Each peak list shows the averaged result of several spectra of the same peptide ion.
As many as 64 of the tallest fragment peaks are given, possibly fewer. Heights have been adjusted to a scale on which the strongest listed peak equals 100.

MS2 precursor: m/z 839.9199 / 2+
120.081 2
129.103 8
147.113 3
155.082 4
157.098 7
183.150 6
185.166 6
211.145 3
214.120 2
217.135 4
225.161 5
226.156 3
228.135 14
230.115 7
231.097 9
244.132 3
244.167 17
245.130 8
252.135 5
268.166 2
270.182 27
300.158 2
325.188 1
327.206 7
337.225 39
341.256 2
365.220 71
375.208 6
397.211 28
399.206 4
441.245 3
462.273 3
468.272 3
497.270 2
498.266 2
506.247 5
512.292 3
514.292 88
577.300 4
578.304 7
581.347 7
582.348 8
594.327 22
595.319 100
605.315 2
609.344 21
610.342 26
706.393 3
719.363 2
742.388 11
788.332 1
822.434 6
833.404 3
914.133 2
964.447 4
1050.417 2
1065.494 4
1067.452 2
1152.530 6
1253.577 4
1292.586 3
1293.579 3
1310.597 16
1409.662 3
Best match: GVLVGTSTMNNVMMPK, 99%
Mods: none
Backbone bonds with an ion: 14 of 15
Protein's organism: Escherichia coli
Peak annotations: {"270.18": "b(3)", "244.17": "y(2)", "1310.60": "y(12)", "129.10": "a(2)", "157.10": "b(2)", "1152.53": "y(10)", "375.21": "y(3)", "506.25": "y(4)", "1065.49": "y(9)", "1253.58": "y(11)", "964.45": "y(8)", "833.40": "y(7)", "147.11": "y(1)", "1293.58": "y(12)-NH3", "1409.66": "y(13)", "1292.59": "y(12)-H2O", "226.16": "y(2)-H2O", "719.36": "y(6)", "605.32": "y(5)"}

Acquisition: The sample was sourced from Escherichia coli. The peptide ions were fragmented by HCD.